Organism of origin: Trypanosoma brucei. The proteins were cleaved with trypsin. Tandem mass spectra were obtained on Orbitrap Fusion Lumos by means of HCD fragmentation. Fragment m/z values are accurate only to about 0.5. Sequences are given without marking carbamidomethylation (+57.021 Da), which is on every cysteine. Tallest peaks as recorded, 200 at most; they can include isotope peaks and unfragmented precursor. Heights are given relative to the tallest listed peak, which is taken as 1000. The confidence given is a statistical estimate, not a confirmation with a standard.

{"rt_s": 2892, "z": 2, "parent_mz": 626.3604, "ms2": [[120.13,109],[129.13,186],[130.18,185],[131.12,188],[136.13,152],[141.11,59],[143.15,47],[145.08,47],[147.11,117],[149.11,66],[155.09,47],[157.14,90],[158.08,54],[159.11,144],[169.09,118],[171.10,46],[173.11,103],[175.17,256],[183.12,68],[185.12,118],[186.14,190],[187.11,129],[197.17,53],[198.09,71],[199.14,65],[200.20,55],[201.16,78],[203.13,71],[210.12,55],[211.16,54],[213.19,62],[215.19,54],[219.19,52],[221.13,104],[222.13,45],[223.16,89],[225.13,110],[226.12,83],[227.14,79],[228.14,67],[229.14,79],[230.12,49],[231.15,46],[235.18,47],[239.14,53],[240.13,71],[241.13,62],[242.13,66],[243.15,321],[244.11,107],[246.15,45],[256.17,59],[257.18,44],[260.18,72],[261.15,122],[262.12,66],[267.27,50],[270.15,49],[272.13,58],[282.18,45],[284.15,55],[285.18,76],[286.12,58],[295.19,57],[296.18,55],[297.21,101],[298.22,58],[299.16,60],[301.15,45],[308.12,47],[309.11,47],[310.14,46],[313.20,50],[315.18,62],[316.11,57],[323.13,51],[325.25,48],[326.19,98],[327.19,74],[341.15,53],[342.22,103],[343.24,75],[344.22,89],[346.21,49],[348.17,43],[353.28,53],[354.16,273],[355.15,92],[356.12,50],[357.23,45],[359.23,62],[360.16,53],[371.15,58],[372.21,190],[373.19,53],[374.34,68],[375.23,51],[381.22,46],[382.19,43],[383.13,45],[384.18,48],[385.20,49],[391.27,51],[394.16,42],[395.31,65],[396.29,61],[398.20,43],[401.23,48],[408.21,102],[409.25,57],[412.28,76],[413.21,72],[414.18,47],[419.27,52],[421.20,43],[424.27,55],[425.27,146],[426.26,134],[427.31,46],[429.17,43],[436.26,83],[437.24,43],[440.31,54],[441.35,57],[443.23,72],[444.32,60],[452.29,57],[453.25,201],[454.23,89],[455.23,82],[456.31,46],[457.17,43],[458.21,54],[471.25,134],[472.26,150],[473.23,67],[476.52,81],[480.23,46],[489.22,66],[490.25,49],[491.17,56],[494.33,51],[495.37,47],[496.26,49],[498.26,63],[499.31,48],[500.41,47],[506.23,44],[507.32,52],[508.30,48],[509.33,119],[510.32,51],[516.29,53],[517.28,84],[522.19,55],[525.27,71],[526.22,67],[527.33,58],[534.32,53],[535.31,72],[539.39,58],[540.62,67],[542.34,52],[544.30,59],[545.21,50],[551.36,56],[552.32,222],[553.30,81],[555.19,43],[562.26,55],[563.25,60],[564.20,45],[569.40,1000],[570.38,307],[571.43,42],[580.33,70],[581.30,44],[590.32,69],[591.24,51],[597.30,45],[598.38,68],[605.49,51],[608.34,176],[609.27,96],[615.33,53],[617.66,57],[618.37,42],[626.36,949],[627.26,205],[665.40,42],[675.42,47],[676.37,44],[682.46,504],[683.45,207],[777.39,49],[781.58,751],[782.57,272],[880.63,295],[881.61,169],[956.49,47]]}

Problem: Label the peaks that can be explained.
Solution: 175.17 is y1, 472.26 is y4, 569.40 is y5, 682.46 is y6, 781.58 is y7, 880.63 is y8, 187.11 is b2, 244.11 is b3, 372.21 is b4, 471.25 is b5, 157.14 is y1-H2O, 169.09 is b2-H2O, 354.16 is b4-H2O, 453.25 is b5-H2O, 159.11 is a2, 344.22 is a4, 443.23 is a5, 552.32 is b6-H2O or y5-NH3, 373.19 is b4 isotope, 782.57 is y7 isotope, 881.61 is y8 isotope

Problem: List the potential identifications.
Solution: {"EGGQVVLPPLSR": "near certain, 99%"}

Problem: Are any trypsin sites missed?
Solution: Zero.

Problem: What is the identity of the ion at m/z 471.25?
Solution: The ion b5 gives the peak at m/z 471.25; it corresponds to the first 5 residues (EGGQV), charge 1+.

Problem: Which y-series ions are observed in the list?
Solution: y1, y4, y5, y6, y7 and y8.

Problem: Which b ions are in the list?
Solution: b2, b3, b4 and b5.